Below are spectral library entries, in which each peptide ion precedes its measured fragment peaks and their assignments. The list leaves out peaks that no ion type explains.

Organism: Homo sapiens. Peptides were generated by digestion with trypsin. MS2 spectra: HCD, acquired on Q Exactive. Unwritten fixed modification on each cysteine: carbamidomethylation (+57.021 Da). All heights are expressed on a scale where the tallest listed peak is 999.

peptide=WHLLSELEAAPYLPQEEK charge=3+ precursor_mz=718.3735
m/z 110.072 intensiteit 109 (imm(H))
m/z 129.103 intensiteit 284 (y1-H2O+)
m/z 130.088 intensiteit 92 (y1-NH3+)
m/z 136.077 intensiteit 328 (imm(Y))
m/z 147.114 intensiteit 158 (y1+)
m/z 159.093 intensiteit 181 (imm(W))
m/z 169.099 intensiteit 86 (int. AP)
m/z 201.124 intensiteit 67 (int. LS)
m/z 226.121 intensiteit 124 (int. PQ)
m/z 233.130 intensiteit 224 (int. PY-CO)
m/z 261.125 intensiteit 276 (int. PY)
m/z 324.148 intensiteit 69 (b2+)
m/z 330.167 intensiteit 85 (int. LSE)
m/z 387.196 intensiteit 59 (y3-H2O+)
m/z 437.231 intensiteit 95 (b3+)
m/z 440.242 intensiteit 105 (b7++)
m/z 484.205 intensiteit 158 (int. PQEE)
m/z 502.263 intensiteit 341 (y8++)
m/z 504.769 intensiteit 169 (b8++)
m/z 540.288 intensiteit 96 (b9++)
m/z 550.315 intensiteit 97 (b4+)
m/z 630.314 intensiteit 999 (y5+)
m/z 637.345 intensiteit 52 (b5+)
m/z 743.395 intensiteit 252 (y6+)
m/z 748.381 intensiteit 142 (b6-H2O+)
m/z 766.393 intensiteit 402 (b6+)
m/z 879.470 intensiteit 380 (b7+)
m/z 906.458 intensiteit 257 (y7+)
m/z 1003.517 intensiteit 858 (y8+)
m/z 1008.525 intensiteit 310 (b8+)
m/z 1074.558 intensiteit 108 (y9+)
m/z 1079.565 intensiteit 166 (b9+)
m/z 1150.603 intensiteit 158 (b10+)
ID confidence: high, 99%

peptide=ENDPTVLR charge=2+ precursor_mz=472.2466
m/z 158.094 intensiteit 62 (y1-NH3+)
m/z 171.114 intensiteit 45 (int. PT-CO)
m/z 175.120 intensiteit 335 (y1+)
m/z 181.099 intensiteit 41 (int. PT-H2O)
m/z 199.110 intensiteit 49 (int. PT)
m/z 213.088 intensiteit 47 (int. DP)
m/z 216.101 intensiteit 32 (a2+)
m/z 226.083 intensiteit 380 (b2-H2O+)
m/z 271.179 intensiteit 68 (y2-NH3+)
m/z 280.168 intensiteit 26 (int. PTV-H2O)
m/z 288.205 intensiteit 338 (y2+)
m/z 293.192 intensiteit 333 (y5++)
m/z 298.177 intensiteit 30 (int. PTV)
m/z 341.112 intensiteit 119 (b3-H2O+)
m/z 387.273 intensiteit 184 (y3+)
m/z 488.322 intensiteit 442 (y4+)
m/z 585.375 intensiteit 999 (y5+)
m/z 700.403 intensiteit 223 (y6+)
m/z 814.442 intensiteit 34 (y7+)
ID confidence: high, 99%

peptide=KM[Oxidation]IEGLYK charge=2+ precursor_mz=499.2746
m/z 129.103 intensiteit 596 (y1-H2O+)
m/z 136.077 intensiteit 382 (imm(Y))
m/z 147.113 intensiteit 323 (y1+)
m/z 248.141 intensiteit 999 (a2+)
m/z 276.136 intensiteit 588 (b2+)
m/z 300.157 intensiteit 184 (int. IEG)
m/z 310.179 intensiteit 624 (y2+)
m/z 609.333 intensiteit 240 (y5+)
m/z 722.414 intensiteit 794 (y6+)
ID confidence: high, 99%

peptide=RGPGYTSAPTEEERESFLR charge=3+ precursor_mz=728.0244
m/z 112.088 intensiteit 79 (imm(R-NH3))
m/z 120.082 intensiteit 178 (imm(F))
m/z 158.093 intensiteit 77 (y1-NH3+)
m/z 175.120 intensiteit 407 (y1+)
m/z 404.233 intensiteit 85 (y6++)
m/z 468.750 intensiteit 236 (y7++)
m/z 522.307 intensiteit 70 (y4+)
m/z 533.268 intensiteit 122 (y8++)
m/z 688.329 intensiteit 68 (y11-NH3++)
m/z 722.018 intensiteit 266 (prec-H2O+++)
m/z 722.353 intensiteit 999 (prec-NH3+++)
m/z 790.391 intensiteit 258 (b8+)
m/z 947.938 intensiteit 138 (b17++)
m/z 984.971 intensiteit 83 (y17++)
m/z 1004.481 intensiteit 276 (b18++)
m/z 1013.486 intensiteit 222 (y18++)
m/z 1117.537 intensiteit 79 (b11+)
m/z 1246.576 intensiteit 103 (b12+)
m/z 1375.630 intensiteit 83 (b13+)
ID confidence: high, 99%